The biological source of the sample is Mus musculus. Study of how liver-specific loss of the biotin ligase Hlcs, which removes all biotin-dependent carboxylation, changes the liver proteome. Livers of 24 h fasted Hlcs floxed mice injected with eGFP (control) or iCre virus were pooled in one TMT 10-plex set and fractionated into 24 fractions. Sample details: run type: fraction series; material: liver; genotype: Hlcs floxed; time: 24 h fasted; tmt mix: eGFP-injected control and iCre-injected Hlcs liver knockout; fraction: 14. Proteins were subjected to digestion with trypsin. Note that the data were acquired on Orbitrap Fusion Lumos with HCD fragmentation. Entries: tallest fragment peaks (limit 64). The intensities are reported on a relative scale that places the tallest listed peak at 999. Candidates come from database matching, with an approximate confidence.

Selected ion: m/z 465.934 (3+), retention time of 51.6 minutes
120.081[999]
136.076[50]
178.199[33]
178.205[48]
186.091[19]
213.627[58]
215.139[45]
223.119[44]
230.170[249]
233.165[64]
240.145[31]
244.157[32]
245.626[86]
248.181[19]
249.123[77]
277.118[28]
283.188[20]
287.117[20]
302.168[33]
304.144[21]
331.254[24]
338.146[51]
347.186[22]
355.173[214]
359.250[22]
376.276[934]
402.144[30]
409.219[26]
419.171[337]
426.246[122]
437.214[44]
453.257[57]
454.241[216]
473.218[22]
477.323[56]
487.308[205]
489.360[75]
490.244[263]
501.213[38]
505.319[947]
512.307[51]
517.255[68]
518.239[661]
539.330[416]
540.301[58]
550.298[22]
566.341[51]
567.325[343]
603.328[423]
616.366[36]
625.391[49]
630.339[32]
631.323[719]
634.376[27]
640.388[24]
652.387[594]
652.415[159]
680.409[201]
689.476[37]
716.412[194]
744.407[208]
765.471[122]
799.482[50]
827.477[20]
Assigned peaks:
376.276: y1 +K[+229.1629]
505.319: y2 +E
652.387: y3 +F
765.471: y4 +L
304.144: b2 +M[+15.9949]R
419.171: b3 +D
518.239: b4 +V
631.323: b5 +I
744.407: b6 +L
359.250: y1-NH3
487.308: y2-H2O
244.157: y2-H2O++
634.376: y3-H2O
616.366: y8-NH3++
240.145: b2-CH4SO
287.117: b2-NH3
355.173: b3-CH4SO
402.144: b3-NH3
454.241: b4-CH4SO
501.213: b4-NH3
567.325: b5-CH4SO
680.409: b6-CH4SO
827.477: b7-CH4SO
490.244: a4
603.328: a5
716.412: a6
249.123: internal FE-CO
277.118: internal FE
120.081: imm(F)
230.170: cleaved tag
Ranked matches:
- M[+15.9949]RDVILFEK[+229.1629] - 99%
Explained intensity: 80%
Backbone bonds with an ion: 7 of 8
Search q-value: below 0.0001
Observed mass: 1394.780 Da
Stretches of unproven order: M1-R2